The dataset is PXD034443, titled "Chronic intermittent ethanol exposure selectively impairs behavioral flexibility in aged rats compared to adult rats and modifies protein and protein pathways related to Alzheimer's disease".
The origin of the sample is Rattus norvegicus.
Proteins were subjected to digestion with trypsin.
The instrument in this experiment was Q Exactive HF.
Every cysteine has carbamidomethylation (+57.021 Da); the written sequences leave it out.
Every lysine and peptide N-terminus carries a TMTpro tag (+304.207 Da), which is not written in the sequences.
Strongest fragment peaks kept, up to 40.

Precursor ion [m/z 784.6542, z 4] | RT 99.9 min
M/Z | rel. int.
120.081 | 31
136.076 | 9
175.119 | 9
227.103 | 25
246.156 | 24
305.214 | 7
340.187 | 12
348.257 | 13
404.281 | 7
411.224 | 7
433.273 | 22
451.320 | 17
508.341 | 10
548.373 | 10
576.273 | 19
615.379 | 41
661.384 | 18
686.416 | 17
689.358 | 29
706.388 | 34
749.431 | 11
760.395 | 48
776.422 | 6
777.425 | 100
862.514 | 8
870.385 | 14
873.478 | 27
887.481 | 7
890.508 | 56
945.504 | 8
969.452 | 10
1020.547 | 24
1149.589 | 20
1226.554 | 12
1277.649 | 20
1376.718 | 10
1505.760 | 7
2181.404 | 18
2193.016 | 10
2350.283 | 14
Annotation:
- F immonium, 120.08
- y1, 175.12
- PE internal, 227.10
- y2, 246.16
- cleaved tag, 305.21
- IPE internal, 340.19
- AIPE internal, 411.22
- b1, 433.27
- y5, 576.27
- y6, 689.36
- b3, 706.39
- a4, 749.43
- y7, 760.40
- b4, 777.43
- a5, 862.51
- y8, 873.48
- b5, 890.51
- y9, 1020.55
- y10, 1149.59
- y11, 1277.65
- y12, 1376.72
- y13, 1505.76
Peptide call: QLCAIPEIANSEEVQEFLALNTDAR
Est. probability: 99%
Next best: -
Formula: C129[13C]7H220N34[15N]2O46S
Precursor error: -0.1 ppm
Matched intensity: 69%
Cleavages seen: 15 of 24
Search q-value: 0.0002
Protein match: Sorting nexin 19 (Snx19, D3ZXB9)
Position in protein: 644-668
Taxon: Rattus norvegicus
Measured neutral mass: 3134.588 Da